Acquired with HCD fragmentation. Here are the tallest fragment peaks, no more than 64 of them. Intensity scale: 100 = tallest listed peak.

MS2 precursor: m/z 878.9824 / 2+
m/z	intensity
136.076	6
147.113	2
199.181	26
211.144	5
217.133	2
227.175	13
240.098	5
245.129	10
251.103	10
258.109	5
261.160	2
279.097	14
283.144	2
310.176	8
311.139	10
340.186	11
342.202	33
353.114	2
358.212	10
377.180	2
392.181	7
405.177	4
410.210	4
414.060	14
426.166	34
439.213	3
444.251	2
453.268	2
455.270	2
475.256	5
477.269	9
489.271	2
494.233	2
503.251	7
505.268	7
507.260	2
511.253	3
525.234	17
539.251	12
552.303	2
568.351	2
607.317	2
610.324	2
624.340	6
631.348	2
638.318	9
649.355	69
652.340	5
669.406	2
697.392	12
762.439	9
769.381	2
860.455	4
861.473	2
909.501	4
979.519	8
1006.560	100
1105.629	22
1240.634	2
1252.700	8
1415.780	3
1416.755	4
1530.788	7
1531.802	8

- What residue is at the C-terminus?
  Lysine, i.e. K.

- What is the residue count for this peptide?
  14 residues.

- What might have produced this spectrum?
  LIDYFVPFLPLEYK
Match confidence: secure

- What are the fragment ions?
  - immonium Y, 136.076
- y1, 147.113
- a2, 199.181
- int LP, 211.144
- int PF-CO, 217.133
- b2, 227.175
- int PF, 245.129
- int DY-CO, 251.103
- int FL, 261.160
- int DY, 279.097
- int YF-CO, 283.144
- y2, 310.176
- int YF, 311.139
- int PLE, 340.186
- b3, 342.202
- int PFL, 358.212
- int IDY, 392.181
- int YFV, 410.210
- int DYF, 426.166
- int LPLE, 453.268
- a4, 477.269
- int PLEY, 503.251
- b4, 505.268
- int YFVP, 507.260
- int DYFV, 525.234
- int IDYF, 539.251
- y4, 552.303
- int PFLPL, 568.351
- a5, 624.340
- y5-H2O, 631.348
- y5, 649.355
- b5, 652.340
- int PFLPLE, 697.392
- y6, 762.439
- y7, 909.501
- y8, 1006.560
- y9, 1105.629
- y10, 1252.700
- y12, 1530.788
- y12 isotope, 1531.802

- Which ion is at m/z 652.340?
  For m/z 652.340, the assignment is b5: the first 5 residues (LIDYF), charge 1+.

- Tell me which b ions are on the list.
  b2, b3, b4 and b5.